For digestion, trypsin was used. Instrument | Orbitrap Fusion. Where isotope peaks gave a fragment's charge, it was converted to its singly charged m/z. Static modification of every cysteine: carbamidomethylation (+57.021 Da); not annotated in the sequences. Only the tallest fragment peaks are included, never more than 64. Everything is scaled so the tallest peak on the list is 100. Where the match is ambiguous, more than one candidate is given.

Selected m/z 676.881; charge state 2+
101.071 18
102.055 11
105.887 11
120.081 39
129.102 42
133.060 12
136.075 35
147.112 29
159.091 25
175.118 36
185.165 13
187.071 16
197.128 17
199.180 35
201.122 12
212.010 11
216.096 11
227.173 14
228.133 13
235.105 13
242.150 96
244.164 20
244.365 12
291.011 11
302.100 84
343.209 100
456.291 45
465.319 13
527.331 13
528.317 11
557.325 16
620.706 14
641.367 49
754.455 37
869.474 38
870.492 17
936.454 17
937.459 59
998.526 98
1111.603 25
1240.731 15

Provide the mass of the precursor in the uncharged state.
In daltons, 1351.747, from (m/z − 1.00728) × 2.

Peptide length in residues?
It has 13 residues.

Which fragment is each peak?
175.118 = y(1) | 343.209 = y(3) | 456.291 = y(4) | 527.331 = y(5) | 641.367 = y(6) | 754.455 = y(7) | 869.474 = y(8) | 998.526 = y(9) | 1111.603 = y(10) | 242.150 = b(3) | 101.071 = a(2) | 199.180 = LL-CO internal | 227.173 = LL internal | 228.133 = LN internal | 102.055 = imm. E

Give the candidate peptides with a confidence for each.
AGLLEDLNALPAR (confidence 99%)

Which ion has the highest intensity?
The ion observed at m/z 343.209 is y(3). It represents the last 3 residues (PAR), charge 1+.

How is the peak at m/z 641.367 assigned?
The peak at m/z 641.367 comes from y(6), that is, the last 6 residues (NALPAR), charge 1+.

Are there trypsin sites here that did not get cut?
No, none.